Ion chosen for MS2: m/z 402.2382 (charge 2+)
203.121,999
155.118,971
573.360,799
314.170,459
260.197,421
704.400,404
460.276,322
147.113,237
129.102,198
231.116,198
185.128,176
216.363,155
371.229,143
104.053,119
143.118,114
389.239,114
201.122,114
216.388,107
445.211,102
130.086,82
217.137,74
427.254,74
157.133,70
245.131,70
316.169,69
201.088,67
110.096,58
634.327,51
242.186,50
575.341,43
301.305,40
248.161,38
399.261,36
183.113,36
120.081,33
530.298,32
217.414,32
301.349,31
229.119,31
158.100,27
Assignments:
y1 +K 147.11
y2 +L 260.20
y3 +E 389.24
y4 +A 460.28
y5 +L 573.36
y6 +M 704.40
b2 +VM 231.12
y1-H2O 129.10
y1-NH3 130.09
y2-H2O 242.19
y3-H2O 371.23
a2 203.12
LA-CO internal 157.13
LA internal 185.13
AE internal 201.09
ML-CO internal 217.14
ML internal 245.13
LAE internal 314.17
MLA internal 316.17
LAEL internal 427.25
MLAE internal 445.21
Imm-M 104.05
First choice: VMLAELK
ID confidence: 99%
Mass error: -0.5 ppm
Intensity explained: 73%
Bonds covered: 6 of 6
From protein: Protein kinase C epsilon type (Prkce, P16054)
Position in protein: 422-428
Neutral mass: 802.462 Da

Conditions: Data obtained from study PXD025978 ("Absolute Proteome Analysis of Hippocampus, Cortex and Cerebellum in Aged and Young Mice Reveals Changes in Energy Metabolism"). The sample was obtained from Mus musculus. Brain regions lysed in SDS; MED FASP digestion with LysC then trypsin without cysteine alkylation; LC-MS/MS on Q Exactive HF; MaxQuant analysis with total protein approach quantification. Sample conditions: strain: C57BL/10J; extract: SDS lysate, MED FASP LysC and trypsin digest. The peptides come from proteins digested with trypsin. The instrument was Q Exactive HF, and the fragmentation method was HCD.